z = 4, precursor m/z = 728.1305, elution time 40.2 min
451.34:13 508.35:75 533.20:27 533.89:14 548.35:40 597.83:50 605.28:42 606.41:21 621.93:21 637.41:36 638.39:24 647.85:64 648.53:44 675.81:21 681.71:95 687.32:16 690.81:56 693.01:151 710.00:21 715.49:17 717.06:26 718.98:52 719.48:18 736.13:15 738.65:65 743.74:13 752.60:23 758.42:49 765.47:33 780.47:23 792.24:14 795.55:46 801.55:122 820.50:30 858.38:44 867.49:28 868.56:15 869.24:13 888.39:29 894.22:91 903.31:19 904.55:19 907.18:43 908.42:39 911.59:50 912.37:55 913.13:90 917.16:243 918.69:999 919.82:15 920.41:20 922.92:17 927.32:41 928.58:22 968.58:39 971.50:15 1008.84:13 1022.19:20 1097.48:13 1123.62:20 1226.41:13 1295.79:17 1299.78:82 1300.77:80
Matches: {"[TMTpro]-RGEMTGEEGEK[TMTpro]ETETEGK[TMTpro]": 0.99}
Elemental formula: C102[13C]21H204N26[15N]6O45S
Mass error: +0.8 ppm
Intensity explained: 38%
Backbone bonds with an ion: 6 of 17
Protein: Sodium/potassium/calcium exchanger 1 (Slc24a1, Q91WD8)
Residues: 719-736
Precursor neutral mass: 2908.493 Da
Order not shown by the fragments: R1-K11, G17-K18
Peak identities: 637.41 is y3; 738.65 is y4; 801.55 is b16 3+; 867.49 is y5; 868.56 is y5 M+1; 907.18 is b11 2+; 918.69 is b6-H2O; 919.82 is b6-H2O M+1; 968.58 is y6

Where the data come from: The specimen is from Mus musculus. Sample details: material: retina; mixed conditions: nine mouse strains at 4, 12 and 18 months, both sexes, plus pooled carrier channel. Cleaved with trypsin. Instrument = Orbitrap Eclipse; fragmentation = CID. Expect fragment mass errors of up to 0.5 m/z.